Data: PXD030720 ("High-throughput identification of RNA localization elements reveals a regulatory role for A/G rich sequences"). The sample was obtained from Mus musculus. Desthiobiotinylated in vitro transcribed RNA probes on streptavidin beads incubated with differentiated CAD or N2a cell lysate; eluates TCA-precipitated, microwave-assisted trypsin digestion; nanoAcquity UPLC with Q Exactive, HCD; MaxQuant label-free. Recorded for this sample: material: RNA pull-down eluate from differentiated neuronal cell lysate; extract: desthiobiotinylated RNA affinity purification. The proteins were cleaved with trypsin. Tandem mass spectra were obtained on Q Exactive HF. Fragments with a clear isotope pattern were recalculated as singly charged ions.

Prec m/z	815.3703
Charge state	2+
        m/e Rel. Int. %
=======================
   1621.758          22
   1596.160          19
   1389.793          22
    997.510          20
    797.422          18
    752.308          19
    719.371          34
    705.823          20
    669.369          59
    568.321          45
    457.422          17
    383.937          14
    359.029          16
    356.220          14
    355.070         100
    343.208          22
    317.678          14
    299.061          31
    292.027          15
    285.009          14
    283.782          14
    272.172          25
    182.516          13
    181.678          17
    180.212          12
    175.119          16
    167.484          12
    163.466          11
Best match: STDEEAEAQTPQAPR - secure
PTMs: none | Monoisotopic mass: 1628.7278 Da | Bond coverage: 7 of 14 | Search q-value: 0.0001 | From protein: REST corepressor 3 (Rcor3, A0A0A6YXM5) | Position in protein: 431-445 | Order taken from the database: S1-A6, E7-A8, P11-Q12
Annotation: 669.369 = y6; 568.321 = y5; 272.172 = y2; 343.208 = y3; 997.510 = y9; 797.422 = y7; 175.119 = y1